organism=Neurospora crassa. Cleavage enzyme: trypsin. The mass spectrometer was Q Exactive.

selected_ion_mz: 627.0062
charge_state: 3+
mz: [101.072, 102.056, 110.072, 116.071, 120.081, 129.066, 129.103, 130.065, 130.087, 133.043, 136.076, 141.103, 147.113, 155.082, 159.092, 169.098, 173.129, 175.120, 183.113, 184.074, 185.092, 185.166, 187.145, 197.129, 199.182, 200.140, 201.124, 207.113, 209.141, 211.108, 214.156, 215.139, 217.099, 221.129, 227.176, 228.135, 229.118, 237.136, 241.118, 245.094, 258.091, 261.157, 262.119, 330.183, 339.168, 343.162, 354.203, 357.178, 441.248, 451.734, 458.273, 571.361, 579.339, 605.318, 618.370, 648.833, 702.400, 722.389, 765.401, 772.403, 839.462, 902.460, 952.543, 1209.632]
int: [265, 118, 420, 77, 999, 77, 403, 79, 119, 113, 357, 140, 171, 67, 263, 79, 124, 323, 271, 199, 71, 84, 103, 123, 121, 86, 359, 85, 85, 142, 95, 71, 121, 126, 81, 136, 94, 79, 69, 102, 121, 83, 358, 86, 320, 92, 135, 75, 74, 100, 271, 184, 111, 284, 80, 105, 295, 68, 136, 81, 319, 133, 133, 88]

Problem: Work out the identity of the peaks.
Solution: 175.120 -> y1, 458.273 -> y4, 571.361 -> y5, 702.400 -> y6, 839.462 -> y7, 952.543 -> y8, 1209.632 -> y10, 605.318 -> y10^2+, 648.833 -> y11^2+, 229.118 -> b2, 357.178 -> b3, 441.248 -> y4-NH3, 221.129 -> y4-NH3^2+, 211.108 -> b2-H2O, 339.168 -> b3-H2O, 102.056 -> a1, 201.124 -> a2, 101.072 -> Q immonium, 110.072 -> H immonium, 133.043 -> C(cam) immonium

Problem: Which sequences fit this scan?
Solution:
1) EVQLLSPC(cam)LHMLPSVR: almost certain